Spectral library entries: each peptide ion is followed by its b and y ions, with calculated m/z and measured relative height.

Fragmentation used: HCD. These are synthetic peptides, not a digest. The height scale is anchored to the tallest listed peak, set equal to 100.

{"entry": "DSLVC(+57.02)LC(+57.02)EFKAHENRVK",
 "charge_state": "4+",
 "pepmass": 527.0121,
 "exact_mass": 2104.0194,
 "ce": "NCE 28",
 "mz": [147.113, 203.066, 316.150, 415.219, 427.236, 473.238, 510.933, 564.277, 564.817, 597.299, 629.339, 634.994, 664.005, 709.354, 765.896, 845.911, 895.445],
 "intensity": [6, 15, 10, 2, 2, 4, 10, 92, 6, 100, 7, 36, 3, 25, 32, 29, 3],
 "ann": ["y1", "b2", "b3", "b4", "y7++", "y11+++", "y12+++", "y13+++", "y9++", "y14+++", "y10++", "y15+++", "y16+++", "y11++", "y12++", "y13++", "y14++"]}

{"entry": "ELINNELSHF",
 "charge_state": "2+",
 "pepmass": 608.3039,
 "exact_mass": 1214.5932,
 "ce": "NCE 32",
 "mz": [166.086, 243.134, 303.145, 356.218, 390.177, 430.698, 487.241, 503.261, 584.304, 632.304, 746.347, 860.390, 973.474, 1086.558],
 "intensity": [5, 58, 51, 4, 46, 2, 2, 31, 2, 17, 40, 100, 54, 2],
 "ann": ["y1", "b2", "y2", "b3", "y3", "y7++", "y8++", "y4", "b5", "y5", "y6", "y7", "y8", "y9"]}

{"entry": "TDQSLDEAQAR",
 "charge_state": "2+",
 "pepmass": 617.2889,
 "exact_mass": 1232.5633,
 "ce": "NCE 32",
 "mz": [175.119, 217.082, 246.156, 345.140, 374.215, 432.173, 445.252, 574.294, 689.321, 802.405, 889.437, 1017.496],
 "intensity": [14, 29, 13, 17, 15, 10, 34, 38, 95, 53, 100, 18],
 "ann": ["y1", "b2", "y2", "b3", "y3", "b4", "y4", "y5", "y6", "y7", "y8", "y9"]}

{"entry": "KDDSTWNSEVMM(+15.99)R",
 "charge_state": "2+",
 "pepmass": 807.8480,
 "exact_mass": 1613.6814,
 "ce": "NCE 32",
 "mz": [175.119, 244.129, 322.154, 359.156, 446.188, 453.195, 547.236, 552.263, 681.306, 733.315, 768.338, 847.358, 882.381, 934.390, 1063.433, 1068.460, 1162.501, 1169.508, 1256.540, 1293.542, 1371.567, 1486.594],
 "intensity": [70, 69, 17, 100, 21, 40, 29, 26, 18, 32, 77, 15, 84, 10, 23, 60, 19, 25, 24, 6, 23, 31],
 "ann": ["y1", "b2", "y2", "b3", "b4", "y3", "b5", "y4", "y5", "b6", "y6", "b7", "y7", "b8", "b9", "y8", "b10", "y9", "y10", "b11", "y11", "y12"]}

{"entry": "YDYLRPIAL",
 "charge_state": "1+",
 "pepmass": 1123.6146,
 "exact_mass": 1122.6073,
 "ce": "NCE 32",
 "mz": [279.098, 413.276, 442.161, 555.245, 569.377, 682.461, 711.346, 845.524, 921.483, 992.520],
 "intensity": [7, 13, 18, 3, 3, 4, 38, 100, 2, 6],
 "ann": ["b2", "y4", "b3", "b4", "y5", "y6", "b5", "y7", "b7", "b8"]}

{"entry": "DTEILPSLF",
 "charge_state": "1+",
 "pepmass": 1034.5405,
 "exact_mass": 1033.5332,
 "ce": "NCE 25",
 "mz": [166.086, 217.082, 279.170, 346.124, 366.202, 459.209, 463.255, 572.293, 576.339, 669.345, 689.423, 756.377, 869.461],
 "intensity": [1, 1, 7, 21, 2, 46, 100, 19, 19, 2, 1, 4, 6],
 "ann": ["y1", "b2", "y2", "b3", "y3", "b4", "y4", "b5", "y5", "b6", "y6", "b7", "b8"]}

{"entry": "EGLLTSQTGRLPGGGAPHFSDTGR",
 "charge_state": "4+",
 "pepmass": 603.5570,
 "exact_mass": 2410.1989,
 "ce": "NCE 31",
 "mz": [175.119, 187.071, 300.155, 333.188, 410.191, 413.239, 419.199, 458.717, 522.747, 527.934, 535.247, 561.617, 579.768, 604.303, 626.327, 628.294, 633.314, 666.996, 682.315, 704.691, 727.363, 742.386, 761.393, 791.398, 819.374, 841.922, 905.951, 916.427, 949.467, 982.503],
 "intensity": [5, 17, 16, 14, 5, 3, 3, 26, 2, 7, 10, 13, 4, 78, 2, 19, 66, 100, 17, 37, 2, 4, 3, 4, 5, 6, 3, 7, 4, 3],
 "ann": ["y1", "b2", "b3", "y3", "y7++", "b4", "y13+++", "y8++", "y10++", "y16+++", "y5", "y17+++", "y12++", "y18+++", "b19+++", "y13++", "y19+++", "y20+++", "y6", "y21+++", "b22+++", "y22+++", "y23+++", "y16++", "y7", "y17++", "y18++", "y8", "y19++", "b20++"]}

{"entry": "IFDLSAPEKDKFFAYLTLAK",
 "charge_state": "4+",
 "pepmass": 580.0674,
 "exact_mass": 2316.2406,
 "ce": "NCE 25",
 "mz": [147.113, 218.150, 261.160, 376.187, 432.282, 537.305, 545.366, 557.643, 576.303, 610.333, 648.028, 686.370, 708.429, 735.393, 779.466, 835.961, 871.480, 914.996, 926.535, 971.538],
 "intensity": [2, 2, 20, 6, 3, 2, 3, 5, 2, 7, 16, 100, 4, 81, 4, 13, 4, 14, 4, 3],
 "ann": ["y1", "y2", "b2", "b3", "y4", "y9++", "y5", "y14+++", "b5", "y16+++", "y17+++", "y18+++", "y6", "y19+++", "y7", "y14++", "y15++", "y16++", "y8", "y17++"]}

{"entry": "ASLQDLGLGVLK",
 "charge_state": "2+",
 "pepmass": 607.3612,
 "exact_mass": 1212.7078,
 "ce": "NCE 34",
 "mz": [147.113, 159.076, 260.197, 416.287, 471.785, 528.327, 529.371, 586.392, 699.476, 814.503, 942.562, 1055.646],
 "intensity": [77, 26, 54, 32, 8, 10, 15, 52, 42, 100, 43, 11],
 "ann": ["y1", "b2", "y2", "y4", "y9++", "y10++", "y5", "y6", "y7", "y8", "y9", "y10"]}